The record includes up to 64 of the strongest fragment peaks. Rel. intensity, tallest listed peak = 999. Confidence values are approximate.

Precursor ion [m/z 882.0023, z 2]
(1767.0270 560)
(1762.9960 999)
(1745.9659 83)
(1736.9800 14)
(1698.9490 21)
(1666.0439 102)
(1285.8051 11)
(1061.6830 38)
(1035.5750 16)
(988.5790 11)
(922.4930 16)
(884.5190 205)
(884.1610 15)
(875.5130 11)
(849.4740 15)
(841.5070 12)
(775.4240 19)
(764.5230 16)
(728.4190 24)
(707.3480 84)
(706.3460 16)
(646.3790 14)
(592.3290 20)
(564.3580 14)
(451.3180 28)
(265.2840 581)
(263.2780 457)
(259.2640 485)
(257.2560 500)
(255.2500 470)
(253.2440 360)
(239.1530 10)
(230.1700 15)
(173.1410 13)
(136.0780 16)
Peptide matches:
  [+304.2071]-NNLEFIYNK[+304.2071] - 90%
Chemical formula: C69[13C]14H129N15[15N]4O22
Theoretical neutral mass: 1761.9911 Da
Error: -0.6 ppm
Cleavages seen: 5 of 8
Observed mass: 1761.990 Da
Ions assigned: 451.32 y1 | 646.38 b3 | 728.42 y3 | 775.42 b4 | 841.51 y4 | 922.49 b5 | 988.58 y5 | 1035.58 b6 | 1763.00 precursor

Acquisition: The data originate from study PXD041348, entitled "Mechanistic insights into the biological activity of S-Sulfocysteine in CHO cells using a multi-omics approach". organism=Cricetulus griseus. Enzymatic digestion was performed using trypsin. Spectrometer: timsTOF Pro.